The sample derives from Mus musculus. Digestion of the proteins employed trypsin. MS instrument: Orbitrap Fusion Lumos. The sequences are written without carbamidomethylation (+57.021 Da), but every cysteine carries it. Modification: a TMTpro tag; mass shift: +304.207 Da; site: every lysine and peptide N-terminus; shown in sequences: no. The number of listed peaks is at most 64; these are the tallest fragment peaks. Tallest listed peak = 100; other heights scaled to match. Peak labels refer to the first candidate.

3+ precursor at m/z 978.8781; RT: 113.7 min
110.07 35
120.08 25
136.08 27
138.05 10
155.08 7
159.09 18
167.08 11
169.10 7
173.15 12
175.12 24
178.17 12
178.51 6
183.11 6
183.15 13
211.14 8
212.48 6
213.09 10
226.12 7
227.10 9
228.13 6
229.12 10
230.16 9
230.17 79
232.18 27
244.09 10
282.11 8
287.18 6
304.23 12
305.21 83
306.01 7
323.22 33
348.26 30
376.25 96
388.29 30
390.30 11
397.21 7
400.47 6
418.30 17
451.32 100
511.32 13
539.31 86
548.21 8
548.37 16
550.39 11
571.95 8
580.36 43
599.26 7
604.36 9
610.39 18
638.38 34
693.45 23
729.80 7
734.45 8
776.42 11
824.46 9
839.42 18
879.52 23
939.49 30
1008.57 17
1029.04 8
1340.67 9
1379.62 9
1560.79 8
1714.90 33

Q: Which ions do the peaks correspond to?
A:
451.32: y1
376.25: b1
539.31: b2
305.21: tag ion
580.36: y2
638.38: b3
1714.90: b9
939.49: b5
348.26: a1
136.08: immonium Y
693.45: y3
879.52: y4
159.09: immonium W
610.39: a3
1008.57: y5
511.32: a2
776.42: internal DNNK
229.12: internal DL
824.46: b4

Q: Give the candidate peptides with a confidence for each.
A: AYVWDNNKDLVEWLEK (prob. 0.99)

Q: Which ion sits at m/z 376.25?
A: The peak at m/z 376.25 comes from b1, that is, the first residue (A), charge 1+.

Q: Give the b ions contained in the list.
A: b1, b2, b3, b4, b5 and b9.